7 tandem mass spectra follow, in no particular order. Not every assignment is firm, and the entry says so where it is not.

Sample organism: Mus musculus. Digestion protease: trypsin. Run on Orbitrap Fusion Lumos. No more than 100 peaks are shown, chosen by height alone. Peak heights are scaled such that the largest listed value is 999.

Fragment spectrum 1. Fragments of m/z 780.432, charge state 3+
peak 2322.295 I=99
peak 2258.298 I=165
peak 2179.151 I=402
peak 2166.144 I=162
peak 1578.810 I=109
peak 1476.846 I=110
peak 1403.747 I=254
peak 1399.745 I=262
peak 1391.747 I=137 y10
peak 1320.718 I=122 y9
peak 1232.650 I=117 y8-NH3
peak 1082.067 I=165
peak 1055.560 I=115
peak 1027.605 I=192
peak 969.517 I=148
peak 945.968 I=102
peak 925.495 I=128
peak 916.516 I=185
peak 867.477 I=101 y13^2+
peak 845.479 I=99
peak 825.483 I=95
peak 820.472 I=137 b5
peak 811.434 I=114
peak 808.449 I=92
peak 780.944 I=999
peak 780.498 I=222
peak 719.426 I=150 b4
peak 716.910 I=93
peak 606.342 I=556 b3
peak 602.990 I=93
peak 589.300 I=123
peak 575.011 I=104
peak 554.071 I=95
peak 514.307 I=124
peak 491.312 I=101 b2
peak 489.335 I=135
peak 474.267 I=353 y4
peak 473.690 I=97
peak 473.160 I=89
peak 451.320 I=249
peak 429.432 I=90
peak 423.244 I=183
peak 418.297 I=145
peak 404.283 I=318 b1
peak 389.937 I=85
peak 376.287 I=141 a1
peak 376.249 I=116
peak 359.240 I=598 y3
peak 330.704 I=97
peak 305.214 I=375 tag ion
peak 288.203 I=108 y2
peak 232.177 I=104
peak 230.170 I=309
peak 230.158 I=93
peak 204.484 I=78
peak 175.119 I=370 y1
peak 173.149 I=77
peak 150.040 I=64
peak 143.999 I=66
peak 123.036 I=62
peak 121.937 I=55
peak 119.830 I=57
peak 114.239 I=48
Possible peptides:
#1 [+304.2071]-VSDLTQAANK[+304.2071]NN[+0.9840]DALR (confidence 0.95)
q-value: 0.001
Observed mass: 2338.274 Da

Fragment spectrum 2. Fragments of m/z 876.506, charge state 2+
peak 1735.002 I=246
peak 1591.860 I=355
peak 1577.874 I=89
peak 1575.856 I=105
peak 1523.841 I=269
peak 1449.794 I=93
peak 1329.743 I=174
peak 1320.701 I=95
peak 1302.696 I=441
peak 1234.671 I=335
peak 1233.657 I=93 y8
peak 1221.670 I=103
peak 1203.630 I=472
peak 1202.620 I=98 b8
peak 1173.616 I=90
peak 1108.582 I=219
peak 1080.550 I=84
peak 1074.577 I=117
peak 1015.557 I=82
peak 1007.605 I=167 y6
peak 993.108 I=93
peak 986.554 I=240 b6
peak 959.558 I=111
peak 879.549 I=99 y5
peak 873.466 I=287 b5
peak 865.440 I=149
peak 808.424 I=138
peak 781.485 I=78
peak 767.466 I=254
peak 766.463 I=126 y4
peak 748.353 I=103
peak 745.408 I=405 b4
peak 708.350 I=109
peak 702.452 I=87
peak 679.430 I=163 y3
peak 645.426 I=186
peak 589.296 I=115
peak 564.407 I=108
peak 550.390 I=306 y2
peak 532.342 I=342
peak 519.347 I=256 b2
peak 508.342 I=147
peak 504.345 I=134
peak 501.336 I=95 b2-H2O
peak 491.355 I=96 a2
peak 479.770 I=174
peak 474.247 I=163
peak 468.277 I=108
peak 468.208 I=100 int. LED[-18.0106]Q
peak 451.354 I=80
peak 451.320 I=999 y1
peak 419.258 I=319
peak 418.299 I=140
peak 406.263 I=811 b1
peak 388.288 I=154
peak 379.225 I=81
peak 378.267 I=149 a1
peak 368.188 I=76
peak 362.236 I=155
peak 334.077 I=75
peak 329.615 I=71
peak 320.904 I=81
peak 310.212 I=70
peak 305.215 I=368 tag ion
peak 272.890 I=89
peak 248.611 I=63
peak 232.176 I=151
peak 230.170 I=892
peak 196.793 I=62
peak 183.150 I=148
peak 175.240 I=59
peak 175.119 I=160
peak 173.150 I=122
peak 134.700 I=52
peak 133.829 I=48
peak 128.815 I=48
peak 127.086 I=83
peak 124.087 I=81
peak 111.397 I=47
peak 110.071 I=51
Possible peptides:
#1 [+304.2071]-TLED[-18.0106]QLSEVK[+304.2071] (confidence 0.45)
#2 [+304.2071]-TLE[-18.0106]DQLSEVK[+304.2071] (confidence 0.45)
Observed mass: 1750.997 Da

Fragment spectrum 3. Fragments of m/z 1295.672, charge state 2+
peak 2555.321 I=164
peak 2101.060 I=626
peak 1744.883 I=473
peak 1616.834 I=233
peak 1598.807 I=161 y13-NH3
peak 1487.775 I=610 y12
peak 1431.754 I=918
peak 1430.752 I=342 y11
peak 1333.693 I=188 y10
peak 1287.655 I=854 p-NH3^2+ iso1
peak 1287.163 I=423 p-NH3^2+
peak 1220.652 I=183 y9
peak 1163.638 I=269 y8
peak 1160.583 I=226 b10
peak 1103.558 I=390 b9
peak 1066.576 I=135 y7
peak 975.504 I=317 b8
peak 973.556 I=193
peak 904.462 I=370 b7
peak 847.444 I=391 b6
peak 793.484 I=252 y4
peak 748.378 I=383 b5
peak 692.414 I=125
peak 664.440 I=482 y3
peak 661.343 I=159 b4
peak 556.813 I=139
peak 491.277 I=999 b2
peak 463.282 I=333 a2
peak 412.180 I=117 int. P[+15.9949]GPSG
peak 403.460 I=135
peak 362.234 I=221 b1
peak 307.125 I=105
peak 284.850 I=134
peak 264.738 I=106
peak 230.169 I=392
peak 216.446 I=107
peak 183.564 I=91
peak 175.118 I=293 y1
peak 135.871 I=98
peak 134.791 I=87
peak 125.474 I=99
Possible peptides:
#1 [+304.2071]-GEP[+15.9949]GSVGAQGPP[+15.9949]GPSGEEGK[+304.2071]R (confidence 0.70)
#2 something else (confidence 0.30)
Observed mass: 2589.329 Da

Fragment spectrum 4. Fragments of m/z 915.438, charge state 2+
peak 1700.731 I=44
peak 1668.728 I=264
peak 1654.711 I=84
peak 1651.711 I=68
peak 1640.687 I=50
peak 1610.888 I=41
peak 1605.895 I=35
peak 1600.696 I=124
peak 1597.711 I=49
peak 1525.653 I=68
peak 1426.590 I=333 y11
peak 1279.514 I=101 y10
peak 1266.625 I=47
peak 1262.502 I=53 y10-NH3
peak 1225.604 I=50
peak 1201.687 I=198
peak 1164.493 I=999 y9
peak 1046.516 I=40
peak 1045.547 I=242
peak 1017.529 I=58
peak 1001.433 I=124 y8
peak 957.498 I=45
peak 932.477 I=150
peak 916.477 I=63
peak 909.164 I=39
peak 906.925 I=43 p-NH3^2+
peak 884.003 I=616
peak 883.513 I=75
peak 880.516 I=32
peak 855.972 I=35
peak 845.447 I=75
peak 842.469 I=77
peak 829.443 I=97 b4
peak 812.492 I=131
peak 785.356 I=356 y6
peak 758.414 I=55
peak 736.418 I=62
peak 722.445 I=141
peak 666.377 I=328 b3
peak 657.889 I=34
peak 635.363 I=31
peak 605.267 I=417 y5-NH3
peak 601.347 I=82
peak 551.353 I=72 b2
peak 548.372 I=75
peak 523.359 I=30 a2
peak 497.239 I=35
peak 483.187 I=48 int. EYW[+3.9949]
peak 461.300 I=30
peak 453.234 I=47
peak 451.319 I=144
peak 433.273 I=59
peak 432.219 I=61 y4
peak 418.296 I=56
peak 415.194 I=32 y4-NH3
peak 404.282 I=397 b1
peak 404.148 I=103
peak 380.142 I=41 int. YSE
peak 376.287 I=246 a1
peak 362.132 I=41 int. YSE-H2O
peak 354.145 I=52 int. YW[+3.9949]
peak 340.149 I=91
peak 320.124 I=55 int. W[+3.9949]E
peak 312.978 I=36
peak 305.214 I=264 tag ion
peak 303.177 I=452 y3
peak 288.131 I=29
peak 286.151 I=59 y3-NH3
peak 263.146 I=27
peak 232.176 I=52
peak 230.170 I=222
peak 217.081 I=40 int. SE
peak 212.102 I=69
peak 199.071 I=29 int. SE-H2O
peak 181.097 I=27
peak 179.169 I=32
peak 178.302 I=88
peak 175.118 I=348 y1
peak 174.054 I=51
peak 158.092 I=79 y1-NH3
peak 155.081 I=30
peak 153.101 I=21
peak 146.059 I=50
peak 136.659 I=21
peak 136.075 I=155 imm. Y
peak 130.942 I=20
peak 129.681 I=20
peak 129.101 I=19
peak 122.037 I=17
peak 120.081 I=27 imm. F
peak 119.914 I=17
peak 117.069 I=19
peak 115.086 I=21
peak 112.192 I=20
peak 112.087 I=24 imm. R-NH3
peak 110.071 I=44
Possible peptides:
#1 [+304.2071]-VFDYSEYW[+3.9949]EGAR (confidence 0.90)
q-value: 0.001
Observed mass: 1828.861 Da

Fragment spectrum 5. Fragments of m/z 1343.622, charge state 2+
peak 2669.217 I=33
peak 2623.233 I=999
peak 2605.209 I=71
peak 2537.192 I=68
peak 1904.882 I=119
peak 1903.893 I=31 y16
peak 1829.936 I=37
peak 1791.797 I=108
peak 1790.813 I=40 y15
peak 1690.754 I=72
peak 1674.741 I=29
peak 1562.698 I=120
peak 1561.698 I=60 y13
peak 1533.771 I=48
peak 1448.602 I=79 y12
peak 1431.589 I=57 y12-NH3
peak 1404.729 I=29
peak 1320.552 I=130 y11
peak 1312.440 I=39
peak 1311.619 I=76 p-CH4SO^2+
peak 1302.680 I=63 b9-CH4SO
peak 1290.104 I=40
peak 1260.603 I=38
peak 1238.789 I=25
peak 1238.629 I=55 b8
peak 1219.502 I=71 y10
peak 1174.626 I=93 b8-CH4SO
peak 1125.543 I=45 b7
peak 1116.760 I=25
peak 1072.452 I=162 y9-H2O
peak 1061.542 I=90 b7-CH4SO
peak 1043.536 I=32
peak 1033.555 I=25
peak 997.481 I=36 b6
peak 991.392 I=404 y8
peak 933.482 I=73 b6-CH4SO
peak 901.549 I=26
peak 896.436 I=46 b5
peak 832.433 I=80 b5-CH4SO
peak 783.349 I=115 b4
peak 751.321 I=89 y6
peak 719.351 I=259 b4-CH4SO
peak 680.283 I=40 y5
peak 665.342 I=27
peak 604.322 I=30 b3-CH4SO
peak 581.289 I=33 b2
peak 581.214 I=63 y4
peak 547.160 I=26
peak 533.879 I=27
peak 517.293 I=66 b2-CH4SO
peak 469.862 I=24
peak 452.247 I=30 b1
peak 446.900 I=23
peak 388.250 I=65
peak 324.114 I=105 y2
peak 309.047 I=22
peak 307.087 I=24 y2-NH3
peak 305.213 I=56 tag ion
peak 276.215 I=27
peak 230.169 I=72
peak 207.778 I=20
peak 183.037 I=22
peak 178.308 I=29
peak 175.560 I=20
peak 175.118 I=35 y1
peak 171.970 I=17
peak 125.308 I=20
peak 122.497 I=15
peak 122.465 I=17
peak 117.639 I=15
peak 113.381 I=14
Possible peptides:
#1 [+304.2071]-M[+15.9949]ESDLTQLQTEVE[-18.0106]EAVQEC[+45.9877]R (confidence 0.15)
#2 [+304.2071]-M[+15.9949]ESDLTQLQTEVEE[-18.0106]AVQEC[+45.9877]R (confidence 0.15)
#3 [+304.2071]-M[+15.9949]ESDLTQLQTE[-18.0106]VEEAVQEC[+45.9877]R (confidence 0.10)
#4 something else (confidence 0.60)
Observed mass: 2685.229 Da

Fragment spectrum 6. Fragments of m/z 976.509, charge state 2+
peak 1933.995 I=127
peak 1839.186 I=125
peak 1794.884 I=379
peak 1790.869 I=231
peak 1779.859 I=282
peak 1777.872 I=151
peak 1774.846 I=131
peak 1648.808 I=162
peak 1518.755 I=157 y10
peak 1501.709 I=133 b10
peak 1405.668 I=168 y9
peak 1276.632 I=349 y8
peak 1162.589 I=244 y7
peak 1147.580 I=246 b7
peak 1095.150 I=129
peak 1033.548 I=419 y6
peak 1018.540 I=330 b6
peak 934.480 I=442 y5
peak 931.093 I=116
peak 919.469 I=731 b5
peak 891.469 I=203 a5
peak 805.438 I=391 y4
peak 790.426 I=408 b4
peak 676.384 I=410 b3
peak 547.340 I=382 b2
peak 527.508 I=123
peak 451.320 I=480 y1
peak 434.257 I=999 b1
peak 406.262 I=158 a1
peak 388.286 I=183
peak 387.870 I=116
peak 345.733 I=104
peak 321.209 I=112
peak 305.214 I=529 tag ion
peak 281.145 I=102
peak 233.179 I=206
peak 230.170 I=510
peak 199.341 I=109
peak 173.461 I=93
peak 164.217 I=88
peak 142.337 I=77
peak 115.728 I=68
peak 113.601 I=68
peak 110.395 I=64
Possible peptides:
#1 [+304.2071]-ELENEVEN[-17.0265]EQK[+304.2071] (confidence 0.45)
#2 [+304.2071]-ELENEVENEQ[-17.0265]K[+304.2071] (confidence 0.25)
#3 something else (confidence 0.30)
Observed mass: 1951.003 Da

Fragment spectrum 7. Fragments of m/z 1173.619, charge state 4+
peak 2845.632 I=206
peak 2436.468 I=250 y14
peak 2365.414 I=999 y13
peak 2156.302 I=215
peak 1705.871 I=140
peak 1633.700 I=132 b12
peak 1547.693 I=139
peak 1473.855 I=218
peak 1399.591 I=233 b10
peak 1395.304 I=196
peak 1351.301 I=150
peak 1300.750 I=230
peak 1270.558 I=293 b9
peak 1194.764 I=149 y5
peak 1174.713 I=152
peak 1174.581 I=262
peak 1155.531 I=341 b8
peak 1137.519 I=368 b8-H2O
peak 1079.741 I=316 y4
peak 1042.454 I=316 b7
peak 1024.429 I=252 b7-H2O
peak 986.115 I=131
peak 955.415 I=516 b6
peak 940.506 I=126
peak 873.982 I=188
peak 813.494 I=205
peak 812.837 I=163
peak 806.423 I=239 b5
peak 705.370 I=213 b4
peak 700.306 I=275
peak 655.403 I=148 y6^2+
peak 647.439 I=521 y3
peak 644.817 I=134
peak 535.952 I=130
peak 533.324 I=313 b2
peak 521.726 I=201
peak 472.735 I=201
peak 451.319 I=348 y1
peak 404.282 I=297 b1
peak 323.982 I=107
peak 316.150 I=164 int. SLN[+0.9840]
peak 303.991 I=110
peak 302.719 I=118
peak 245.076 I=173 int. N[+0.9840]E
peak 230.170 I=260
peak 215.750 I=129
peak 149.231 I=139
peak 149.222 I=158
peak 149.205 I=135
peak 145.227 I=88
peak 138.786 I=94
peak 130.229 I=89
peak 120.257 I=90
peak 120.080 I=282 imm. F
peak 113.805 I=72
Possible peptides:
#1 [+304.2071]-VEGDTC[+45.9877]SLN[+0.9840]EFSITGSTYAPIGEVQK[+304.2071]DDK[+304.2071]PVK[+304.2071] (confidence 0.90)
Observed mass: 4690.447 Da